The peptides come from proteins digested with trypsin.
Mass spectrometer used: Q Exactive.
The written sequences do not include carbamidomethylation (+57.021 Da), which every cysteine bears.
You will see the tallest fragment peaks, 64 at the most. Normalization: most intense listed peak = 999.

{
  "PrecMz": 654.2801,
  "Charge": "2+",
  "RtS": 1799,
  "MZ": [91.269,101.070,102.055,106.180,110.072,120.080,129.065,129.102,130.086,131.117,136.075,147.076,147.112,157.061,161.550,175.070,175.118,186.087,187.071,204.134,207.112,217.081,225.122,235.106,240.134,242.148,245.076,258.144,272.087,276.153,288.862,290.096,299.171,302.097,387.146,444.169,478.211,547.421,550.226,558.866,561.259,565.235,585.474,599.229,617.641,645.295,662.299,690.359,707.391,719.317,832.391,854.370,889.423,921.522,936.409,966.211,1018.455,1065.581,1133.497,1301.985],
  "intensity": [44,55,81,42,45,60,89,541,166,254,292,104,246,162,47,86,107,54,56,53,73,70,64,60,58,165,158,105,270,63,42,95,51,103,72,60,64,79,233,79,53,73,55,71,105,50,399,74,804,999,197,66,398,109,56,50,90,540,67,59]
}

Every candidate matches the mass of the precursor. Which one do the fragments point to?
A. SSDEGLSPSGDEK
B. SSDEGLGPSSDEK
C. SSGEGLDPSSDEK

B fits best.

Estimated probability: 99%
Assigned peaks:
m/z 147.112: y1
m/z 276.153: y2
m/z 478.211: y4
m/z 662.299: y6
m/z 719.317: y7
m/z 832.391: y8
m/z 889.423: y9
m/z 1018.455: y10
m/z 1133.497: y11
m/z 175.070: b2
m/z 290.096: b3
m/z 129.102: y1-H2O
m/z 130.086: y1-NH3
m/z 258.144: y2-H2O
m/z 157.061: b2-H2O
m/z 272.087: b3-H2O
m/z 147.076: a2
m/z 302.097: internal DEG
m/z 387.146: internal PSSD
m/z 102.055: imm E